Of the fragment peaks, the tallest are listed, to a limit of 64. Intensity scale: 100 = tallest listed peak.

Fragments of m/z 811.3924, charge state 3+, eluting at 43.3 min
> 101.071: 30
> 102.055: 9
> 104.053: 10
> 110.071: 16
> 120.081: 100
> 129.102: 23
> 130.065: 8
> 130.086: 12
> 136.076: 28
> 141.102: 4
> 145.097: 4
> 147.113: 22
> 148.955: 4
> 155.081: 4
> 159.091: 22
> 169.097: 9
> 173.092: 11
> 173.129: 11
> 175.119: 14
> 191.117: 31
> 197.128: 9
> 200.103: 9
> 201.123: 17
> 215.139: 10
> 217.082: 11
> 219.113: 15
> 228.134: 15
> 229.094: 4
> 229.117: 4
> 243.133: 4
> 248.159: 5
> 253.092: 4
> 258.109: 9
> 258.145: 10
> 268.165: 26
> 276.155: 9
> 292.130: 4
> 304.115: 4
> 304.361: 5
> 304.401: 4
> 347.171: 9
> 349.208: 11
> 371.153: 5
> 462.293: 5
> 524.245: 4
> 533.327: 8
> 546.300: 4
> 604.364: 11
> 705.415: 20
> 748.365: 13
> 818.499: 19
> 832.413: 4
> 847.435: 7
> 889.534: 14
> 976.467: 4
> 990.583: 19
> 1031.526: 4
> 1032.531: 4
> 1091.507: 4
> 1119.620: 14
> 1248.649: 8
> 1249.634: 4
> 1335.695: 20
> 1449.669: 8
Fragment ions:
120.081 immonium F
191.117 a2
101.071 immonium Q
129.102 y1-H2O
147.113 y1
110.071 immonium H
219.113 b2
228.134 internal LGG
748.365 y6
130.086 y1-NH3
104.053 immonium M
258.145 y2-H2O
102.055 immonium E
276.155 y2
347.171 b3
1449.669 y13
847.435 y7
976.467 y8
1091.507 y9
Proposed sequence: FAQEVSAHLGGPFDEVNNMIEK
Estimated confidence: 0.90
Monoisotopic mass: 2431.1478 Da
Mass error: +3.1 ppm
Cleavages seen: 9 of 21
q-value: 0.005
Precursor neutral mass: 2431.155 Da

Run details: Sample origin: Prorocentrum donghaiense. enzyme=trypsin. Precursors were fragmented using HCD; instrument: Q Exactive HF.